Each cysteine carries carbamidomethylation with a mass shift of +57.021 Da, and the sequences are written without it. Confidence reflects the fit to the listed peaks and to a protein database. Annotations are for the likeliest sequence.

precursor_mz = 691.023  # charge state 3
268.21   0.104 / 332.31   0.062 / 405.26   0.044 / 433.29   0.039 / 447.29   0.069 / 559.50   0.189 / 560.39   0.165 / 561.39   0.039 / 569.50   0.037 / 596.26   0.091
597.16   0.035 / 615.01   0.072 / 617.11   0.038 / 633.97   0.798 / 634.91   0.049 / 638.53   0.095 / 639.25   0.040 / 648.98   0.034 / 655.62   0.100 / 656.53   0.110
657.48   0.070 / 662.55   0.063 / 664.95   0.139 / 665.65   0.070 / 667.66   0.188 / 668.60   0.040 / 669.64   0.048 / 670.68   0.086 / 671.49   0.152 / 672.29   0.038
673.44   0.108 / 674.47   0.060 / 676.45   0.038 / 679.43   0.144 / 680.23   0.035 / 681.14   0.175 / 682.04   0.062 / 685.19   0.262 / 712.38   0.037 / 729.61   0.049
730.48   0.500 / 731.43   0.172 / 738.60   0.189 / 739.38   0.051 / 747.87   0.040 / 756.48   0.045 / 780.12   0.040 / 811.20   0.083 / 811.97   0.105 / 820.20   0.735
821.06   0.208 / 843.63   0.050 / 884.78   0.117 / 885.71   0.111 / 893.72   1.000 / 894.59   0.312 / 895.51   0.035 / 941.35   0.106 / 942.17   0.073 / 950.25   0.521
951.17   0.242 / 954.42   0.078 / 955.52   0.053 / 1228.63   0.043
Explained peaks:
ion	m/z
y3 +GKK	332.31
y4 +D	447.29
y6 +LL	673.44
y7 +G	730.48
y8 +L	843.63
y10^2+ +CN	559.50
y11^2+ +D	617.11
y12^2+ +K	681.14
y13^2+ +D	738.60
y14^2+ +Y	820.20
y15^2+ +F	893.72
y16^2+ +L	950.25
y16^3+	633.97
y17^3+ +T	667.66
b4	433.29
b5 +Y	596.26
b8 +DKD	954.42
b10 +CN	1228.63
b10^2+	615.01
b11^2+ +L	671.49
b13^2+ +GL	756.48
y6-NH3	656.53
y7-H2O	712.38
b3-H2O	268.21
prec-H2O^3+	685.19
b5 M+1	597.16
y6 M+1	674.47
y7 M+1	731.43
b8 M+1	955.52
Sequence: ATLFYDKDCNLGLLDGKK, 0.99
Modified residues: only the fixed ones
Calculated mass: 2070.0456 Da
Matched intensity: 67%
Cleavages seen: 14 of 17
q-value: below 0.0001
Species: Eubacterium limosum
Measured neutral mass: 2070.047 Da

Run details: Source species: Eubacterium limosum. Digest: trypsin. Instrument | Orbitrap Fusion. Fragment m/z values are accurate only to about 0.5.